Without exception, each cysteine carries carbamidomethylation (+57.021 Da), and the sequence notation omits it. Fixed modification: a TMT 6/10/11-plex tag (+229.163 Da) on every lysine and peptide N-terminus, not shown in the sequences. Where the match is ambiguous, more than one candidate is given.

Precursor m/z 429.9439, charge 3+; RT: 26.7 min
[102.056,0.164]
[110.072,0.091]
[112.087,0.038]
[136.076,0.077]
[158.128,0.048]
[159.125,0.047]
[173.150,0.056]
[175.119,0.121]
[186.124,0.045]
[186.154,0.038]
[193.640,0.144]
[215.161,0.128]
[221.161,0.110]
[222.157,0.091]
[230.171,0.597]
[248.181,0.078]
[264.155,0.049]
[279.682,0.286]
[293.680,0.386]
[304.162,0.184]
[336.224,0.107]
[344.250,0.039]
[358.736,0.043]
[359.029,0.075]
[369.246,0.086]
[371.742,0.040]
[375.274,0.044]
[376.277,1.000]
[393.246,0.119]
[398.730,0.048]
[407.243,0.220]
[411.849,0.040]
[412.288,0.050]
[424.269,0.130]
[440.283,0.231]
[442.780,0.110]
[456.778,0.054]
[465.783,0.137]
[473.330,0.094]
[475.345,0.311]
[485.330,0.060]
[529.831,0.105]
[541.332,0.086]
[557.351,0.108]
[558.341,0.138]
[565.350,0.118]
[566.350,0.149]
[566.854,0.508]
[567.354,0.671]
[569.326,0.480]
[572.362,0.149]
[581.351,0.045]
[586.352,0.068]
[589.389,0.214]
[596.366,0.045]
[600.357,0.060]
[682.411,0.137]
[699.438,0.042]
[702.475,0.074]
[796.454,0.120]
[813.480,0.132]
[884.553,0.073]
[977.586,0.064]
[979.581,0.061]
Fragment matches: y1 = 376.277; y2 = 475.345; y3 = 589.389; y4 = 702.475; b1^2 = 193.640; b3 = 586.352; b3^2 = 293.680; b4 = 699.438; b5 = 813.480; b5^2 = 407.243; b6^2 = 456.778; y3-NH3 = 572.362; b2-NH3 = 440.283; b3-NH3 = 569.326; b4-NH3 = 682.411; b5-NH3 = 796.454; b5-NH3^2 = 398.730; precursor-NH3^3 = 424.269; immonium E = 102.056; immonium R-NH3 = 112.087; intact tag = 230.171
Top candidate: RAELNVK, 99%
Modifications: only the fixed ones | Formula: C51[13C]8H104N14[15N]2O15

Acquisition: The peptides result from digestion with trypsin. Instrument: Q Exactive (fragmentation by HCD).